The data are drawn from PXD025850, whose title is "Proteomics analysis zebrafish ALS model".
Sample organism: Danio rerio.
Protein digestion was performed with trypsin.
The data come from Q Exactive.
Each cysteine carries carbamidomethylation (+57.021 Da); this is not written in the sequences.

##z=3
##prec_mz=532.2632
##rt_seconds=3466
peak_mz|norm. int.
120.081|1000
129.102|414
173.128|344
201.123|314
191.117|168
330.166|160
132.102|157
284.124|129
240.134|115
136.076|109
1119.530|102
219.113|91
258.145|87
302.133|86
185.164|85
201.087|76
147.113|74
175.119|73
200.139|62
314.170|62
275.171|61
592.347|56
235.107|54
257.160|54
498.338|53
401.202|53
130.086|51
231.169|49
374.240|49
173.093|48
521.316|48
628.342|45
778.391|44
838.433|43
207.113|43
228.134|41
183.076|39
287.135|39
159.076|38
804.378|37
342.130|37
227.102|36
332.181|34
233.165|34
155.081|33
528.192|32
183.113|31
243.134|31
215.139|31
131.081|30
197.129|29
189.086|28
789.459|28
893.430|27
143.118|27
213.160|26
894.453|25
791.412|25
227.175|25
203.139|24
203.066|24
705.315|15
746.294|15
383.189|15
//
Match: FAEKPEDGEAFVQK
Est. probability: 99%
Molecular formula: C72H107N17O24 | Precursor error: +0.2 ppm | Backbone bonds with an ion: 7 of 13 | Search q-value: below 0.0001 | Protein: Hydroxyacyl-coenzyme A dehydrogenase, mitochondrial (hadh, Q6DI22) | Measured neutral mass: 1593.768 Da | Order taken from the database: F1-A2, E3-K4, P5-E6, D7-E9, A10-F11
Fragment matches:
  120.081 Imm-F
  129.102 y1-18
  130.086 y1-17
  147.113 y1
  191.117 a2
  219.113 b2
  257.160 y2-18
  258.145 y2-17
  275.171 y2
  342.130 internal PED
  374.240 y3
  528.192 internal PEDGE
  592.347 y5
  893.430 y8
  1119.530 y10